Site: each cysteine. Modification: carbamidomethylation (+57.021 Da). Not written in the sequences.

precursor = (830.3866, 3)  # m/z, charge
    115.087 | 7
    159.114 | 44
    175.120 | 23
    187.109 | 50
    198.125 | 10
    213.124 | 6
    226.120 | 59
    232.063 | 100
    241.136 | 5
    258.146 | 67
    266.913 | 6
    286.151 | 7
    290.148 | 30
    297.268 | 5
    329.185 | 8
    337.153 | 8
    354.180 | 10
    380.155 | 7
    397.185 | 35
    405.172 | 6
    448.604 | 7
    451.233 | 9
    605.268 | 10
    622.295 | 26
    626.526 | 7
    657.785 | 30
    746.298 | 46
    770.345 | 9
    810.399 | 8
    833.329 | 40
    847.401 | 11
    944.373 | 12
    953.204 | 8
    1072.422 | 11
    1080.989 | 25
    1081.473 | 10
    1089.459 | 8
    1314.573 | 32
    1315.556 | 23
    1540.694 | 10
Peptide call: SVAAPGNQPQPQPQQQSPEDDDR
Confidence in the match: very high, 99%
Mods: none | Formula: C101H157N33O41 | Error: +6.6 ppm | Source protein: Basic leucine zipper transcriptional factor ATF-like 3 (BATF3, Q9NR55) | Protein positions: 15-37 | Organism: Homo sapiens | Neutral mass: 2488.138 Da | Residues the ladder does not order: S1-V2, P5-Q10, P11-Q12, P13-Q14, P18-D20
Annotated peaks:
a2+	159.11
y1+	175.12
b2+	187.11
int(QP-CO)	198.13
int(QP)	226.12
b3+	258.15
y2+	290.15
b4+	329.19
int(QPQ)	354.18
int(PGNQ)	397.19
y3+	405.17
int(QPQP)	451.23
int(PGNQPQ)	622.30
y11++	657.79
y6+	746.30
y13++	770.35
y7+	833.33
y8-NH3+	944.37
y9-NH3+	1072.42
y19++	1080.99
y9+	1089.46
y11+	1314.57

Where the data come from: The sample was obtained from Homo sapiens. Proteolysis: trypsin. The technique used to fragment the peptides was HCD.